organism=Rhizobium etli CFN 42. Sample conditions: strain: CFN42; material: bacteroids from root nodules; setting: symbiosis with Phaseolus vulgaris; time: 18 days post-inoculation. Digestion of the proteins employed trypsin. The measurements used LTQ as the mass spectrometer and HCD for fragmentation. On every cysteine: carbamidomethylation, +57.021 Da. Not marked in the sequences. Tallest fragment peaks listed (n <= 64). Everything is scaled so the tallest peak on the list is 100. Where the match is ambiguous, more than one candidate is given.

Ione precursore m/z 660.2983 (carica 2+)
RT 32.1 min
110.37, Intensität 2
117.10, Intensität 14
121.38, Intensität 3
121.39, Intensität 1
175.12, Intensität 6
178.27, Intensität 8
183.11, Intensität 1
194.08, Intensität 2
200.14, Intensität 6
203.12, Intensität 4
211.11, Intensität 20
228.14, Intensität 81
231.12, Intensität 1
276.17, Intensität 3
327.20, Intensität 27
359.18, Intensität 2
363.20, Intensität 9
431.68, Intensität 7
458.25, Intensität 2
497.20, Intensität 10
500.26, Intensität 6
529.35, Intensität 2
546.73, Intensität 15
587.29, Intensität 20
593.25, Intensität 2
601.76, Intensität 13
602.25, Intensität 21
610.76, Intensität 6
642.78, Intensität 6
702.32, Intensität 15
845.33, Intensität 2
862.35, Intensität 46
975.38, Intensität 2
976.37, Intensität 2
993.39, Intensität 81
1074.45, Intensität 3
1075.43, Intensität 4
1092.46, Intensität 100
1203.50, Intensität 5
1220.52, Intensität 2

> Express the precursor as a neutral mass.
Neutral mass: 1318.582 Da; formula: (m/z − 1.00728) × 2.

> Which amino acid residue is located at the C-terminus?
Arginine, symbol R.

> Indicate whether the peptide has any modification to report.
No.

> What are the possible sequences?
VQVMCDSHSTR
Estimated probability: 99%
Runners-up: nothing close

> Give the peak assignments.
1092.46 (y9); 993.39 (y8); 228.14 (b2); 862.35 (y7); 327.20 (b3); 602.25 (y10-NH3 2+); 211.11 (b2-NH3); 587.29 (y5); 546.73 (y9 2+); 702.32 (y6); 601.76 (y10-H2O 2+); 497.20 (y8 2+); 363.20 (y3); 431.68 (y7 2+); 200.14 (a2); 500.26 (y4); 610.76 (y10 2+); 175.12 (y1); 1203.50 (y10-NH3); 1075.43 (y9-NH3); 203.12 (VM-CO internal); 276.17 (y2); 1074.45 (y9-H2O); 976.37 (y8-NH3); 975.38 (y8-H2O); 845.33 (y7-NH3); 1220.52 (y10); 359.18 (QVM internal); 458.25 (b4); 231.12 (VM internal)

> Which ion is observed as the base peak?
Peak at m/z 1092.46, assigned y9: the last 9 residues (VMCDSHSTR), charge 1+.